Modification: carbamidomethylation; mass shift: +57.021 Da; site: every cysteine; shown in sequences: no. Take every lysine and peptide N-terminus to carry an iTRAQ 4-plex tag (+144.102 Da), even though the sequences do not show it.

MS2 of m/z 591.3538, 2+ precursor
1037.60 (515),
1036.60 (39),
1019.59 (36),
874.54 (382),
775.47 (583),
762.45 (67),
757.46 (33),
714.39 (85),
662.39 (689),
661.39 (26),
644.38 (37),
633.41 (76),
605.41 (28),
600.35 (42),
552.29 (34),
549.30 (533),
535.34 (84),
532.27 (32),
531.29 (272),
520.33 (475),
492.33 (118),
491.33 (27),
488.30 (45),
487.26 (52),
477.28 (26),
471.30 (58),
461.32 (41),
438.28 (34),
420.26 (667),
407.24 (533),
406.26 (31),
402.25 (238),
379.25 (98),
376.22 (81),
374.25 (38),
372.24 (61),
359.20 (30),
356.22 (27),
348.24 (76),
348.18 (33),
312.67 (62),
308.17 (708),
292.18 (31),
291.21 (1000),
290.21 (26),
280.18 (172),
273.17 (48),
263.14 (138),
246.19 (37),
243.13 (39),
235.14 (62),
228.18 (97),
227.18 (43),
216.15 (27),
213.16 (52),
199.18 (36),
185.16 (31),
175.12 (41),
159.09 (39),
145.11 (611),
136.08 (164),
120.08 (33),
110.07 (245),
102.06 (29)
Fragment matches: 291.21 [y1]; 308.17 [b1]; 662.39 [y4]; 420.26 [y2]; 145.11 [cleaved tag]; 775.47 [y5]; 407.24 [b2]; 549.30 [y3]; 520.33 [b3]; 874.54 [y6]; 531.29 [y3-H2O]; 402.25 [y2-H2O]; 280.18 [a1]; 136.08 [imm. Y]; 492.33 [a3]; 379.25 [a2]; 633.41 [b4]; 762.45 [b5]; 213.16 [int(VL)]; 227.18 [int(LL)]; 243.13 [int(LE)]; 644.38 [y4-H2O]; 199.18 [int(LL-CO)]; 757.46 [y5-H2O]; 532.27 [y3-NH3]; 185.16 [int(VL-CO)]; 102.06 [imm. E]; 605.41 [a4]; 356.22 [int(LLE)]
Leading candidate: YVLLEEK
Match confidence: 99%
Also possible: none close
PTMs: only the fixed ones
Calculated monoisotopic mass: 1180.6947 Da
Species: Mus musculus
Residues whose order the peaks leave open: none

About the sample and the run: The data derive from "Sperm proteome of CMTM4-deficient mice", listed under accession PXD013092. Sample from Mus musculus. Sample conditions: material: sperm; itraq mix: Cmtm4 knockout and wild type. The protein sample was treated with trypsin for digestion. These spectra were measured on Q Exactive.